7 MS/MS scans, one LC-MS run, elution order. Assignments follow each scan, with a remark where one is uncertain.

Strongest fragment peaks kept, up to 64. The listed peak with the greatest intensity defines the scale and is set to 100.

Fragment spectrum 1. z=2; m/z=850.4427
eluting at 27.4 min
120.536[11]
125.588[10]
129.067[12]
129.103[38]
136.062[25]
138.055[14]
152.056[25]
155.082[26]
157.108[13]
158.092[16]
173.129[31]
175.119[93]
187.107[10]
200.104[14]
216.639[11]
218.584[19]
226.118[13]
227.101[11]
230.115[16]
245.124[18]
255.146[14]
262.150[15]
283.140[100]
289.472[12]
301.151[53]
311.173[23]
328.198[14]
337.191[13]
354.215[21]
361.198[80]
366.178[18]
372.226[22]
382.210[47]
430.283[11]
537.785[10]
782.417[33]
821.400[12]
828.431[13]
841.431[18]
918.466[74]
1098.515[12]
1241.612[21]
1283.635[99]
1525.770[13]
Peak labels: 175.119 (y1 +R), 262.150 (y2 +S), 821.400 (y8), 918.466 (y9 +P), 537.785 (y10++ +R), 129.067 (b2 +AG), 200.104 (b3 +A), 301.151 (b4 +T), 782.417 (b8), 1525.770 (b16), 157.108 (y1-H2O), 158.092 (y1-NH3), 245.124 (y2-NH3), 1283.635 (y12-NH3), 283.140 (b4-H2O), 382.210 (b5-H2O), 841.431 (p-H2O++), 227.101 (int. PE), 230.115 (int. GAT)
Peptide call: AGATVPERPSSQGSISR
ID confidence: 99%
Competing matches: none found
Mods: none
Precursor mass error: +3.5 ppm
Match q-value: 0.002
Neutral mass: 1698.871 Da

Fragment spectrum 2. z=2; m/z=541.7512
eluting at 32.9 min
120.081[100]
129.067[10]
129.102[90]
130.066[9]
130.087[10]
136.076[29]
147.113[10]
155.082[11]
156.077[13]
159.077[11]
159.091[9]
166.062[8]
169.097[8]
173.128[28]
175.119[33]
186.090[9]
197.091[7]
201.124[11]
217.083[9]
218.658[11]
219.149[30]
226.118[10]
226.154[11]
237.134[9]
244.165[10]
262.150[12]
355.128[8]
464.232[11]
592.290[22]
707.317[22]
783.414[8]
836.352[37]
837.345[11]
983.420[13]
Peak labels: 175.119 (y1 +R), 262.150 (y2 +S), 464.232 (y4 +AM), 592.290 (y5 +Q), 707.317 (y6 +D), 836.352 (y7 +E), 983.420 (y8 +F), 219.149 (a2), 120.081 (imm(F))
Peptide call: VFEDQAMSR
ID confidence: 99%
Competing matches: none found
Mods: none
Precursor mass error: +1.5 ppm
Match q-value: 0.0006
Neutral mass: 1081.488 Da

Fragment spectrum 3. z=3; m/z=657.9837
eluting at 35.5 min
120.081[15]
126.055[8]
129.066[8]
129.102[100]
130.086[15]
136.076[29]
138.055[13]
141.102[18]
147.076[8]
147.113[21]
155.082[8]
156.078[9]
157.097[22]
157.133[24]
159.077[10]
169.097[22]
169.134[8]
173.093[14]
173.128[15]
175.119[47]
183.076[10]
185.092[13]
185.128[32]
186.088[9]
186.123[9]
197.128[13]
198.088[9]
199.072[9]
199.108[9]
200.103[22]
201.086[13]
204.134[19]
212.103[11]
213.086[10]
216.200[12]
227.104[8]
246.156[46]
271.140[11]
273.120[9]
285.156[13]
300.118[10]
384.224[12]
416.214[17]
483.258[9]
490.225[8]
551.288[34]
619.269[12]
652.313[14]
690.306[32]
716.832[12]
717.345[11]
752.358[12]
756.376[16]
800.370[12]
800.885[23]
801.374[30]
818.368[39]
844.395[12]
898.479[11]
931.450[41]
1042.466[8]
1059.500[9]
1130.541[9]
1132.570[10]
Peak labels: 175.119 (y1 +R), 551.288 (y10++), 652.313 (y12++ +SD), 716.832 (y13++ +E), 752.358 (y14++ +A), 800.885 (y15++ +P), 844.395 (y16++ +S), 157.097 (b2 +VG), 285.156 (b3 +Q), 898.479 (y8-NH3), 129.102 (a2), 273.120 (int. GQS)
Peptide call: VGQSPAESDGEAAEREALR
ID confidence: 90%
Competing matches: none found
Mods: none
Precursor mass error: -0.0 ppm
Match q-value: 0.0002
Neutral mass: 1970.929 Da

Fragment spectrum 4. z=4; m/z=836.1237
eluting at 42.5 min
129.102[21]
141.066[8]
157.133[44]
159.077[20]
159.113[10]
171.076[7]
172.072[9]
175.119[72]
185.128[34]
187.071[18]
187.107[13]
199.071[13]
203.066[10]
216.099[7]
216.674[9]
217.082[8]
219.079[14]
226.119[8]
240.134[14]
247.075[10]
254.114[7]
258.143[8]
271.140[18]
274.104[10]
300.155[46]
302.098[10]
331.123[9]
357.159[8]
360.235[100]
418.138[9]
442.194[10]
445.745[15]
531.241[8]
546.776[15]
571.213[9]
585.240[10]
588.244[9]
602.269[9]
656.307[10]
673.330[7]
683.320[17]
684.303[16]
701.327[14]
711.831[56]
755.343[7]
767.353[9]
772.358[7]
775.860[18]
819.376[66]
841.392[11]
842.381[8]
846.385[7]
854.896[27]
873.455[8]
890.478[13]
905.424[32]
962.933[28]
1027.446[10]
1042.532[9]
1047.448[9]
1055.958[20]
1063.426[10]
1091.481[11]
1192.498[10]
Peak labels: 175.119 (y1 +R), 360.235 (y3 +GK), 890.478 (y8), 445.745 (y8++), 546.776 (y10++ +SD), 683.320 (y13++ +GSE), 711.831 (y14++ +G), 775.860 (y15++ +Q), 819.376 (y16++ +S), 854.896 (y17++ +A), 905.424 (y18++ +T), 962.933 (y19++ +D), 1027.446 (y20++ +E), 1055.958 (y21++ +G), 1091.481 (y22++ +A), 185.128 (b2 +AL), 300.155 (b3 +D), 701.327 (b7), 772.358 (b8 +A), 873.455 (y8-NH3), 767.353 (y15-NH3++), 846.385 (y17-NH3++), 1047.448 (y21-NH3++), 684.303 (b7-NH3), 755.343 (b8-NH3), 841.392 (b9-H2O), 157.133 (a2), 673.330 (a7), 141.066 (int. AS-H2O), 159.077 (int. AS), 159.113 (int. SV-CO), 172.072 (int. NG), 187.071 (int. DA), 187.107 (int. SV), 199.071 (int. DT-H2O), 203.066 (int. SD), 216.099 (int. SQ), 217.082 (int. DT), 219.079 (int. DM-CO), 240.134 (int. VAS-H2O), 247.075 (int. DM), 258.143 (int. VAS), 271.140 (int. NGV), 274.104 (int. SDA), 302.098 (int. GED), 331.123 (int. SDAG), 418.138 (int. DMNG)
Peptide call: ALDMNGVASVSDAGEDTASQGGSESDASRTDGKR
ID confidence: 99%
Competing matches: none found
Mods: none
Precursor mass error: -1.6 ppm
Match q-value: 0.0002
Neutral mass: 3340.466 Da

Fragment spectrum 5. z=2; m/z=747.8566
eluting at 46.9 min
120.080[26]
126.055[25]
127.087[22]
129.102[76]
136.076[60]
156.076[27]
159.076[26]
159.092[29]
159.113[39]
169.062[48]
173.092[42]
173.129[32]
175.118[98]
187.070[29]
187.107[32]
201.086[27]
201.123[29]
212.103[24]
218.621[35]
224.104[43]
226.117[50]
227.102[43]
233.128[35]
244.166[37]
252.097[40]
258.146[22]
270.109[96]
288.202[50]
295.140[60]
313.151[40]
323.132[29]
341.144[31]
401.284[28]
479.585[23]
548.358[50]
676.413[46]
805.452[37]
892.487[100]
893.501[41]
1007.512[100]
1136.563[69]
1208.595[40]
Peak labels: 175.118 (y1 +R), 288.202 (y2 +I), 401.284 (y3 +I), 548.358 (y4 +F), 676.413 (y5 +Q), 805.452 (y6 +E), 892.487 (y7 +S), 1007.512 (y8 +D), 1136.563 (y9 +E), 187.070 (b2 +EG), 169.062 (b2-H2O), 270.109 (b3-H2O), 341.144 (b4-H2O), 159.076 (a2), 173.092 (int. TA), 201.086 (int. AE), 120.080 (imm(F))
Peptide call: EGTAEDSEQFIIR
ID confidence: 99%
Competing matches: none found
Mods: none
Precursor mass error: -0.8 ppm
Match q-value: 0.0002
Neutral mass: 1493.699 Da

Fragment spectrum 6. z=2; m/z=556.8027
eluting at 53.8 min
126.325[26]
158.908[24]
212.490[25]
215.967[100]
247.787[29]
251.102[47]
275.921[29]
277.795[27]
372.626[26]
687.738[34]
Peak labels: 251.102 (b2 +YS)
Peptide call: YSTARHHLK
ID confidence: 25%
Competing matches: other (75%)
Neutral mass: 1111.591 Da

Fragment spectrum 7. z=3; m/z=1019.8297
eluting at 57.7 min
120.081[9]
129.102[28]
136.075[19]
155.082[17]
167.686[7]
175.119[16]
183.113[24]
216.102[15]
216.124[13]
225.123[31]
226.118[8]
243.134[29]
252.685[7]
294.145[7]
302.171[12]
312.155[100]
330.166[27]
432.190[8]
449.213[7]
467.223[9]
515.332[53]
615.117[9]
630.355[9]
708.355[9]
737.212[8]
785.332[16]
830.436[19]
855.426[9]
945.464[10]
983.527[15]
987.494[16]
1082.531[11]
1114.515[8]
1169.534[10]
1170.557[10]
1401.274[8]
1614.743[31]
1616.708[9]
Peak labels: 175.119 (y1 +R), 515.332 (y5), 630.355 (y6 +D), 830.436 (y8 +AE), 945.464 (y9 +D), 1082.531 (y10 +H), 1169.534 (y11 +S), 1614.743 (y15), 243.134 (b2 +(ac)-SL), 330.166 (b3 +S), 1114.515 (b21++), 225.123 (b2-H2O), 312.155 (b3-H2O), 302.171 (a3), 155.082 (int. PG), 467.223 (int. PGPSQ), 120.081 (imm(F)), 136.075 (imm(Y))
Peptide call: (ac)-SLSMPGPSQAGLFKPGYQSHDAEDGAVIR
ID confidence: 90%
Competing matches: none found
Mods: acetylation on the N-terminus
Precursor mass error: +0.4 ppm
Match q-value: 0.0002
Neutral mass: 3056.467 Da

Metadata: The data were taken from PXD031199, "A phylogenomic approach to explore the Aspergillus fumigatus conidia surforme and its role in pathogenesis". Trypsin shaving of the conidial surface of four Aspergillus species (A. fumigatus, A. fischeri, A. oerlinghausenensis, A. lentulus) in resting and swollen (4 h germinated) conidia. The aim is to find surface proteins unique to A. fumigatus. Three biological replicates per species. The sample: material: conidial surface peptides (trypsin shaving); medium: potato dextrose agar. The proteins were cleaved with trypsin. Source instrument: Q Exactive HF.